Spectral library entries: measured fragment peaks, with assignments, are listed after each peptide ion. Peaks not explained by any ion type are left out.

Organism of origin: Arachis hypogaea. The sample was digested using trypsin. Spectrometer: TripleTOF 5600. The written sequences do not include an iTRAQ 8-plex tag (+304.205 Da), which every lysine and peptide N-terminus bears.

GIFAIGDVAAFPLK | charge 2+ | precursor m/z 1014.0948
(1366.753 15) = b11+
(1338.771 20) = a11+
(1221.736 18) = y9+
(1219.722 16) = b10+
(1148.646 18) = b9+
(978.560 40) = b7+
(950.588 24) = y6+
(879.547 19) = y5+
(808.521 22) = y4+
(806.496 40) = b5+
(693.433 26) = b4+
(661.448 87) = y3+
(564.402 17) = y2+
(475.319 50) = b2+
(451.316 100) = y1+
(447.320 26) = a2+
(362.230 33) = b1+
Probability: 99%